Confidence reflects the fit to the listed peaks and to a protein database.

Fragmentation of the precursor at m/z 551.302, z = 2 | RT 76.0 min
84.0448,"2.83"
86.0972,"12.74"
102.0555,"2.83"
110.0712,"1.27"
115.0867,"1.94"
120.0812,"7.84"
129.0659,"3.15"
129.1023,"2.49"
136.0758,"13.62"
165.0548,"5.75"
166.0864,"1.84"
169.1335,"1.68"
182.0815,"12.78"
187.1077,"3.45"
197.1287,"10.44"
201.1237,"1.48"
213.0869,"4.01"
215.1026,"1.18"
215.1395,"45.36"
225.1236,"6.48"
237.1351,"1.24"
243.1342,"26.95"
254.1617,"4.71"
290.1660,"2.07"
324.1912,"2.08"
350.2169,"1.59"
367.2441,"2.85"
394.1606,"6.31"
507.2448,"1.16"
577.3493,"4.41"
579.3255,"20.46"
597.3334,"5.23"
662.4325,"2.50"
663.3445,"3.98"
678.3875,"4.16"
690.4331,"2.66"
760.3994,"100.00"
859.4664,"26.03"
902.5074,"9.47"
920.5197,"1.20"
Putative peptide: EIVPRLPDY
Match probability: 99%
Monoisotopic mass: 1100.5866 Da; Matched intensity: 87%; Precursor neutral mass: 1100.589 Da
Interpreted peaks:
- 760.3994: y6
- 215.1395: a2
- 243.1342: b2
- 859.4664: y7
- 579.3255: int PRLPD
- 136.0758: imm. Y
- 182.0815: y1
- 86.0972: imm. L/I
- 197.1287: int VP
- 902.5074: b8-H2O
- 225.1236: b2-H2O
- 394.1606: y3
- 254.1617: int PR
- 577.3493: b5-H2O
- 213.0869: int PD
- 663.3445: y5
- 367.2441: int PRL
- 102.0555: a1
- 84.0448: imm. E-H2O
- 690.4331: b6-H2O
- 324.1912: b3-H2O
- 169.1335: int VP-CO
- 920.5197: b8
- 507.2448: y4

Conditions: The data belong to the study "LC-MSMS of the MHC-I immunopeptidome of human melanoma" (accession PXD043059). The biological material was derived from Homo sapiens. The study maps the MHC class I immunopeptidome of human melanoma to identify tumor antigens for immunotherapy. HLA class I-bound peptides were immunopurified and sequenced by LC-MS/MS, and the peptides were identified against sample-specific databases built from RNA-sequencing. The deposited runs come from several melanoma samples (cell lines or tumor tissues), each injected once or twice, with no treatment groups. Recorded for this sample: extract: MHC class I immunoprecipitated peptides. Measurement was carried out with no protease digestion. Data acquired on orbitrap.